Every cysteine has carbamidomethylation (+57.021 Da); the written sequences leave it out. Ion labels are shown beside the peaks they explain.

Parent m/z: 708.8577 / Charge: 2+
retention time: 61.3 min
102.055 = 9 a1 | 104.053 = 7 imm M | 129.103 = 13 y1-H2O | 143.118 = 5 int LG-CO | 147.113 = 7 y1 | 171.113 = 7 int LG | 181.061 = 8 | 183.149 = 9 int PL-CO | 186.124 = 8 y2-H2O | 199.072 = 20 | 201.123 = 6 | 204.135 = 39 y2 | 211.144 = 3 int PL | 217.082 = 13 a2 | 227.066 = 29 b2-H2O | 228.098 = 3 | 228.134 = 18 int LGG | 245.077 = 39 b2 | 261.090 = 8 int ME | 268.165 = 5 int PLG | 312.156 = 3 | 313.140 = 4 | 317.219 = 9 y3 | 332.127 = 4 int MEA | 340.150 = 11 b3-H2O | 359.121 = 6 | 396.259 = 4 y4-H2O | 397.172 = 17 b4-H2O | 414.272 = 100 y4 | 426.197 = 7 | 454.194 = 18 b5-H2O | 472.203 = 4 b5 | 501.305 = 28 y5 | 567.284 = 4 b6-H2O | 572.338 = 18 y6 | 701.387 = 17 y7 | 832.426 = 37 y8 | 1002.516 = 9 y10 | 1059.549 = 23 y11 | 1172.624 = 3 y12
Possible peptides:
1. EDLGGLMEASPLGK: 99%
Modified residues: none
Chemical formula: C60H101N15O22S
Precursor error: +3.0 ppm
Matched intensity: 90%
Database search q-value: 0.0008
Neutral mass: 1415.701 Da
Residues the ladder does not order: E1-D2

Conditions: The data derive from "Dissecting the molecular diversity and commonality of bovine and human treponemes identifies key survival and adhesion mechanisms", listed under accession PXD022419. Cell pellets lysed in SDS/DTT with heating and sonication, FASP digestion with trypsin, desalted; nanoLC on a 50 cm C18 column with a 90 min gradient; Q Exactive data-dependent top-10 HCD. The sample: material: cell pellet. Protease for the digest: trypsin. Data were collected on Q Exactive.